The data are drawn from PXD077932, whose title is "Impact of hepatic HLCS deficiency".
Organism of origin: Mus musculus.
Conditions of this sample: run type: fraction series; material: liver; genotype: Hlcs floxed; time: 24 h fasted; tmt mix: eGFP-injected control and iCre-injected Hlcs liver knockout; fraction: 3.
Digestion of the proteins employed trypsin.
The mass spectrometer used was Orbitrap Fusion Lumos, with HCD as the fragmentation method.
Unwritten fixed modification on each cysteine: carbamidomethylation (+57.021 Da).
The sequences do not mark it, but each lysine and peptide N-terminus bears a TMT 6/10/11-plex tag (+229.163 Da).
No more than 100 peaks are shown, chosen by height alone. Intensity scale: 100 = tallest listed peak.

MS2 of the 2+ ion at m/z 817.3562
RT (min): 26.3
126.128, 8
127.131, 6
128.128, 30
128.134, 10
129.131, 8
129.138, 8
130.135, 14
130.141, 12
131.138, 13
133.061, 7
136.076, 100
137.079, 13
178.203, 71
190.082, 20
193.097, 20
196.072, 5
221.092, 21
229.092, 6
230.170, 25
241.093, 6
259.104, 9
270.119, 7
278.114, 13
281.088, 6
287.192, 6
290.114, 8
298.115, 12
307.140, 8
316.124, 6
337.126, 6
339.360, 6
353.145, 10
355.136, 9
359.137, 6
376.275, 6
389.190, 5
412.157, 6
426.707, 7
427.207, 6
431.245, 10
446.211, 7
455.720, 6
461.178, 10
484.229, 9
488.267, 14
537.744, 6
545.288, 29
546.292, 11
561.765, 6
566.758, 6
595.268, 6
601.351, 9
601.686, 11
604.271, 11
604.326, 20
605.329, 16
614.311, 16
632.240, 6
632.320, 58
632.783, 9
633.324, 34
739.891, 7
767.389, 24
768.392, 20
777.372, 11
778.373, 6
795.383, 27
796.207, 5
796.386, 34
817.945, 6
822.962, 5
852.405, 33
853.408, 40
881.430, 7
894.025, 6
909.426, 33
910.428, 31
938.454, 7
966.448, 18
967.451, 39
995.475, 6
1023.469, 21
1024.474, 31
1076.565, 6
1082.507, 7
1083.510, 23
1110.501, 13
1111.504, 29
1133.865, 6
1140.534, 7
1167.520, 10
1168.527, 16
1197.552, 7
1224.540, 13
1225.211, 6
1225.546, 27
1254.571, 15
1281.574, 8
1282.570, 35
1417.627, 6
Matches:
1. GGSGGSYGGGGSGGGYGGG - near certain, 99%
PTMs: only the fixed ones | Elemental formula: C63[13C]4H97N20[15N]O27 | Calculated mass: 1632.6967 Da | Precursor mass error: +0.7 ppm | Intensity explained: 54% | Backbone bonds with an ion: 16 of 18 | Protein match: Keratin, type I cytoskeletal 9 (KRT9, P35527) | Protein's organism: Homo sapiens | Specificity: one end was not made by the enzyme | Residues whose order the peaks leave open: G2-S3
Peak labels: y_2 133.06 | y_3 190.08 | y_4 353.15 | b_1 287.19 | b_3 431.25 | b_4 488.27 | b_5 545.29 | b_6 632.32 | b_7 795.38 | b_8 852.41 | b_9 909.43 | b_10 966.45 | b_11 1023.47 | b_12 1110.50 | b_13 1167.52 | b_14 1224.54 | b_15 1281.57 | b_6-H2O 614.31 | b_7-H2O 777.37 | a_6 604.33 | a_7 767.39 | a_9 881.43 | a_10 938.45 | a_11 995.48 | a_12 1082.51 | internal-GGGG 229.09 | internal-GSGG 259.10 | internal-YGG 278.11 | imm(Y) 136.08 | intact tag 230.17 | tag reporter 126.13 | tag reporter 127.13 | tag reporter 128.13 | tag reporter 128.13 | tag reporter 129.13 | tag reporter 129.14 | tag reporter 130.14 | tag reporter 130.14 | tag reporter 131.14 | imm(Y) isotope 137.08 | b_5 isotope 546.29 | a_6 isotope 605.33 | b_6 isotope 633.32 | a_7 isotope 768.39 | b_7-H2O isotope 778.37 | b_9 isotope 910.43